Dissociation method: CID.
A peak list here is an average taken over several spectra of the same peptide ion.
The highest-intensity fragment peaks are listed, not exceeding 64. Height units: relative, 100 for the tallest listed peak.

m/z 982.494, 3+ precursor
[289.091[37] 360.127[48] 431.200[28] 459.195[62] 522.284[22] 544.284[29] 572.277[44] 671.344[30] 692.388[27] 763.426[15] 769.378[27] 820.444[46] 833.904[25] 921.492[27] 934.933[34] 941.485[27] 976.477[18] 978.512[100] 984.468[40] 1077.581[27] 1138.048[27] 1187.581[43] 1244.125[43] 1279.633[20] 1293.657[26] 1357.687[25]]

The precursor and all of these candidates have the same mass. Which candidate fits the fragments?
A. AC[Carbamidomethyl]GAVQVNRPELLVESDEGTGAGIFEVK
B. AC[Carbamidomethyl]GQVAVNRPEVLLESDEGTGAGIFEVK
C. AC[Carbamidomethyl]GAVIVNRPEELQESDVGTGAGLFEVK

Pick C, AC[Carbamidomethyl]GAVIVNRPEELQESDVGTGAGLFEVK.

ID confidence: confident, 99%
Interpreted peaks:
| m/z | ion |
|---|---|
| 522.28 | y4 |
| 692.39 | y6 |
| 763.43 | y7 |
| 820.44 | y8 |
| 921.49 | y9 |
| 978.51 | y10 |
| 1077.58 | y11 |
| 1279.63 | y13 |
| 1138.05 | y21²⁺ |
| 1187.58 | y22²⁺ |
| 1244.13 | y23²⁺ |
| 1293.66 | y24²⁺ |
| 1357.69 | y26²⁺ |
| 289.09 | b3 |
| 360.13 | b4 |
| 459.20 | b5 |
| 572.28 | b6 |
| 671.34 | b7 |
| 941.49 | b9 |
| 769.38 | b14²⁺ |
| 833.90 | b15²⁺ |
| 934.93 | b17²⁺ |
| 984.47 | b18²⁺ |
| 431.20 | a5 |
| 544.28 | a6 |
| 976.48 | precursor-H2O³⁺ |